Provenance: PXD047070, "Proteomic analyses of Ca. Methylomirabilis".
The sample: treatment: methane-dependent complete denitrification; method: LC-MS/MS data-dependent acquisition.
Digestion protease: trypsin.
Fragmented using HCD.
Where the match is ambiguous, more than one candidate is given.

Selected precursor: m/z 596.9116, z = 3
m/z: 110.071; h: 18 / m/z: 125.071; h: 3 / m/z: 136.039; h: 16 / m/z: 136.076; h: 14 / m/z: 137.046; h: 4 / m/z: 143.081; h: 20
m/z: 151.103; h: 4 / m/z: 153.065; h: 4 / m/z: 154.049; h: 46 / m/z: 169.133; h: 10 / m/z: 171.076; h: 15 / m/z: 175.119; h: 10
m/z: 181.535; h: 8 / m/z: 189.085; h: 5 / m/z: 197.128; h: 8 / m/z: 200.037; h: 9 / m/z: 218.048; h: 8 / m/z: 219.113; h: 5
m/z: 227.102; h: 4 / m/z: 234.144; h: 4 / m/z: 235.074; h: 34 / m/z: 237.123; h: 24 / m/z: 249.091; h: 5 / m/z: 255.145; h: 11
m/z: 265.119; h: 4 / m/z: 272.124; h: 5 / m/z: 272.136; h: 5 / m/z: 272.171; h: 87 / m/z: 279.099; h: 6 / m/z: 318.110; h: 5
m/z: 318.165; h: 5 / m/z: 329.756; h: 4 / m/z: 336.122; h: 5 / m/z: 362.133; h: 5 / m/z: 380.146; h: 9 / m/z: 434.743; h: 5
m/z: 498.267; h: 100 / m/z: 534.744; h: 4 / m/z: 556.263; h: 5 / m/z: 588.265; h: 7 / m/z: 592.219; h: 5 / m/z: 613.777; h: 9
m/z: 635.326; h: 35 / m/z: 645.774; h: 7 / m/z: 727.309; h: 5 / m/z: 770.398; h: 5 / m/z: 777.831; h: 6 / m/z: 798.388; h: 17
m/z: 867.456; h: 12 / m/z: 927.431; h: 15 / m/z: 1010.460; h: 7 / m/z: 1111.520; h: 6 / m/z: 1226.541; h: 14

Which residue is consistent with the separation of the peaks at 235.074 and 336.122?
The gap equals 101.048 and corresponds to threonine (T), which has a residue mass of 101.048.

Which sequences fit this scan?
SM[Oxidation]TYDTM[Oxidation]EYHPEPR
Certainty: 0.99

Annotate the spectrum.
H immonium = 110.071, Y immonium = 136.076, b2-CH4SO = 171.076, y1 = 175.119, internal PE = 227.102, b2 = 235.074, internal TY-CO = 237.123, internal M[Oxidation]T = 249.091, y2-NH3 = 255.145, internal TY = 265.119, b3-CH4SO = 272.124, y2 = 272.171, internal YD = 279.099, b3-H2O = 318.110, y5^2 = 318.165, b3 = 336.122, internal TYD-H2O = 362.133, internal TYD = 380.146, y4 = 498.267, y9-CH4SO^2 = 556.263, y9^2 = 588.265, y10-CH4SO^2 = 613.777, y5 = 635.326, y10^2 = 645.774, y11^2 = 727.309, y12^2 = 777.831, y6 = 798.388, y7 = 927.431, y9-CH4SO = 1111.520, y10-CH4SO = 1226.541